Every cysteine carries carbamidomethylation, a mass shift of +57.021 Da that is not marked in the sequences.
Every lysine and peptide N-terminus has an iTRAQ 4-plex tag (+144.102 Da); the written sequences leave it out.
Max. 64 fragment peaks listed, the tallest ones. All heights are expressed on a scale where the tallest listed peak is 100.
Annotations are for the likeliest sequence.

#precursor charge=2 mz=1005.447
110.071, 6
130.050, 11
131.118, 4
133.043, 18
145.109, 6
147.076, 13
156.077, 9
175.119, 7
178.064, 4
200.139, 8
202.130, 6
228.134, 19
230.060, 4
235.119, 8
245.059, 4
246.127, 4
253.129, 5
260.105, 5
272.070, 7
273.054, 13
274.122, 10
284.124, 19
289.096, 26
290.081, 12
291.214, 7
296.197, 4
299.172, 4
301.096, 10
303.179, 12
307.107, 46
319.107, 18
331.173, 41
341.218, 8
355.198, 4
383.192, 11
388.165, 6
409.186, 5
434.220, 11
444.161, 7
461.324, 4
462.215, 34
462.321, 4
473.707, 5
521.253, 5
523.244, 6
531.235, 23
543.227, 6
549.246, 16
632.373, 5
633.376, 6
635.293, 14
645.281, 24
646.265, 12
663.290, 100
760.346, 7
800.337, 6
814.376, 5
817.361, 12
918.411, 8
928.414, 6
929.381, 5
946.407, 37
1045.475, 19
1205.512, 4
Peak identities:
y1	147.08
y2	307.11
b1	202.13
b2	331.17
b3	462.22
b4	549.25
b5	663.29
b6	760.35
b7	817.36
b8	946.41
b9	1045.48
b10	1205.51
y1-17	130.05
y2-18	289.10
y2-17	290.08
b4-18	531.24
b5-18	645.28
b5-17	646.27
b7-17	800.34
b8-17	929.38
a2	303.18
a3	434.22
a4	521.25
a5	635.29
a8	918.41
internal LN-28	200.14
internal LN	228.13
internal LC-28	246.13
internal VC	260.11
internal LC	274.12
internal PGE	284.12
internal ALN	299.17
internal CSA-18	301.10
internal CSA	319.11
internal LNL	341.22
internal PGEV	383.19
internal NLC	388.17
internal PGEVC	543.23
imm. C(cam)	133.04
whole tag	145.11
Match: GEMSNPGEVCSALNLCQ [near certain]
Calculated mass: 2008.8774 Da | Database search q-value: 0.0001 | Protein: Prosaposin (Psap, Q61207) | Measured neutral mass: 2008.879 Da | Residues whose order the peaks leave open: S11-L15

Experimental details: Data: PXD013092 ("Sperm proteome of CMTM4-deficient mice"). This sample is of Mus musculus origin. Recorded for this sample: material: sperm; itraq mix: Cmtm4 knockout and wild type. Cleaved with trypsin. The instrument in this experiment was Q Exactive.